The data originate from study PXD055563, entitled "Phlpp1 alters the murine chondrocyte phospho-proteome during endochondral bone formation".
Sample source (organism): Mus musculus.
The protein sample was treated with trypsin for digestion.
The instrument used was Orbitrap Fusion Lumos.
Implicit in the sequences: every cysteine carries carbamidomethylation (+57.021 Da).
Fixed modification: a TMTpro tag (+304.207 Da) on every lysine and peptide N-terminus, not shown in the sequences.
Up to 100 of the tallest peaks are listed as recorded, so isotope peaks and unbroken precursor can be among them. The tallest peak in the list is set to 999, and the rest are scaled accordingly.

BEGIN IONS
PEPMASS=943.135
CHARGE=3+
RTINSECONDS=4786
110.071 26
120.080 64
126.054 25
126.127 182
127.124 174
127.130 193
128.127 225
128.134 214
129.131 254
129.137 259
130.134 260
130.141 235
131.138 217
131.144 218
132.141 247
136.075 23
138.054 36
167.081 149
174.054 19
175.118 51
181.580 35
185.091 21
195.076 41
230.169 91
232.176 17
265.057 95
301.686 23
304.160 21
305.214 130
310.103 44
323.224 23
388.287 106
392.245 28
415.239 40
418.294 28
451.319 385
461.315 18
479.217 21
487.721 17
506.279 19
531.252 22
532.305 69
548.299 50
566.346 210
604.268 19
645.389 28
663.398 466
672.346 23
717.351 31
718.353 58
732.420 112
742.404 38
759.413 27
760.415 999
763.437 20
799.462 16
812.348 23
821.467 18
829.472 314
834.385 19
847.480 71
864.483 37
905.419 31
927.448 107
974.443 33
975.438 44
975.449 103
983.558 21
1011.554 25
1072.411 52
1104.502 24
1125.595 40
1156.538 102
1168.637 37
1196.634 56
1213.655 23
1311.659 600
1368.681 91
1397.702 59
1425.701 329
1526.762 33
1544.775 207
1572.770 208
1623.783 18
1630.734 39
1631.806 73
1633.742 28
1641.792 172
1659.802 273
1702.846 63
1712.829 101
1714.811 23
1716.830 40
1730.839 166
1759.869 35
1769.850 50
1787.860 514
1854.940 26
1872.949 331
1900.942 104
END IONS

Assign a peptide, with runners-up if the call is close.
RQSSTFGGADGGFSAGIPS[+79.9663]PDK, confident

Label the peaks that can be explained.
imm(F) (120.080), reporter ion (126.127), reporter ion (127.124), reporter ion (127.130), reporter ion (128.127), reporter ion (128.134), reporter ion (129.131), reporter ion (129.137), reporter ion (130.134), reporter ion (130.141), reporter ion (131.138), reporter ion (131.144), reporter ion (132.141), int PS[+79.9663] (265.057), cleaved tag (305.214), y5-H3PO4++ (415.239), y1 (451.319), b1 (461.315), b6++ (506.279), y2 (566.346), y3-H2O (645.389), y3 (663.398), y4-H3PO4 (732.420), b4 (763.437), y5-H3PO4 (829.472), b5 (864.483), y5 (927.448), a6 (983.558), b6 (1011.554), b8 (1125.595), a9 (1168.637), b9 (1196.634), b10 (1311.659), b11 (1368.681), a12 (1397.702), b12 (1425.701), a13 (1544.775), b13 (1572.770), a14 (1631.806), b14-H2O (1641.792), b14 (1659.802), a15 (1702.846), b15-H2O (1712.829), b15 (1730.839), a16 (1759.869), b16-H2O (1769.850), b16 (1787.860), a17 (1872.949), b17 (1900.942)

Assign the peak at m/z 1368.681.
It is b11 at m/z 1368.681: the first 11 residues (RQSSTFGGADG), charge 1+.

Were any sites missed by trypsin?
Cleavage was missed after R1, for a total of 1.

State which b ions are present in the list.
b1, b4, b5, b6, b8, b9, b10, b11, b12, b13, b14, b15, b16 and b17.

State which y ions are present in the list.
y1, y2, y3 and y5.